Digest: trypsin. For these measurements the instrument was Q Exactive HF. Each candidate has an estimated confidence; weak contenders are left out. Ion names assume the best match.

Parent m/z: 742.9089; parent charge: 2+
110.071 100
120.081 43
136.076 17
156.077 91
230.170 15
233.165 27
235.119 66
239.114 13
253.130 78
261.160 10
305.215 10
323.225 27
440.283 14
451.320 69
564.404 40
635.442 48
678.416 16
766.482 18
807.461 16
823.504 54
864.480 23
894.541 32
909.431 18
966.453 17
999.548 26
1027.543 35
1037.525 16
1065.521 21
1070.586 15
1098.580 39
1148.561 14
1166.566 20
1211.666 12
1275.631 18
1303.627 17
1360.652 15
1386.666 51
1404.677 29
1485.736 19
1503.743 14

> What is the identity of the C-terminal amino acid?
The residue is lysine (K).

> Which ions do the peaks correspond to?
| m/z | ion |
|---|---|
| 451.320 | y1 |
| 564.404 | y2 |
| 635.442 | y3 |
| 766.482 | y4 |
| 823.504 | y5 |
| 894.541 | y6 |
| 261.160 | b2 |
| 233.165 | a2 |
| 120.081 | imm. F |
| 305.215 | intact tag |

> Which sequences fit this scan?
FLGDSAAGMAIK[TMTpro] - very strong, 99%

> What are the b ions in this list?
b2.

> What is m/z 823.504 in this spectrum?
Ion y5 is the peak at m/z 823.504: the last 5 residues (GMAIK), charge 1+.

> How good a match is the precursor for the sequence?
The calculated m/z comes out at 742.9087, for an error of +0.2 ppm.